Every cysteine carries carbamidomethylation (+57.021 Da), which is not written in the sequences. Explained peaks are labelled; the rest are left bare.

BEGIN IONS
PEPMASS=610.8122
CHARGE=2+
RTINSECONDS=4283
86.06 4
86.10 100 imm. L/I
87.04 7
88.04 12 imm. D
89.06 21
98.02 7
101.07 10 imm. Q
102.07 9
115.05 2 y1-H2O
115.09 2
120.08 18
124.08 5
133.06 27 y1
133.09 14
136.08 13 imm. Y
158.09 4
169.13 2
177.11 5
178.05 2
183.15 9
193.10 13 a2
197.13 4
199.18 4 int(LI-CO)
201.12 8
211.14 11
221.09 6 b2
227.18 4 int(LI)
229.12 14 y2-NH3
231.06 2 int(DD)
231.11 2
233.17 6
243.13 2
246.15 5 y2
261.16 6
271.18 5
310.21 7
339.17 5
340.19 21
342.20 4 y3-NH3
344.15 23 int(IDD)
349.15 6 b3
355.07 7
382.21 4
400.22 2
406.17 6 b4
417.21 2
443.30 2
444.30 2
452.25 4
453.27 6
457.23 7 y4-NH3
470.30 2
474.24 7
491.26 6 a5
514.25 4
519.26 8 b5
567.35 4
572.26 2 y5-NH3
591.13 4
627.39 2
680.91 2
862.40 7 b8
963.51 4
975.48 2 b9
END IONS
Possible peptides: {"GYQGLIDDLLN": "firm"}
Modifications: none | Chemical formula: C54H85N13O19 | Mass error: +1.1 ppm | Matched intensity: 54% | Bonds covered: 7 of 10 | Species: Synechocystis sp. | Cleavage: one end was not made by the enzyme | Order not shown by the fragments: G1-Y2, I6-D8

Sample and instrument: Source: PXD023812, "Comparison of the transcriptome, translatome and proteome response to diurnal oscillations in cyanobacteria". The sample was sourced from Synechocystis sp. PCC 6803 substr. GT-I. Sample conditions: strain: PCC 6803 substrain GT-I; material: cells; medium: BG-11; setting: turbidostat photobioreactor, artificial day-night light regime, 7% CO2. The proteins were cleaved with trypsin. Instrument = Q Exactive HF; fragmentation = HCD.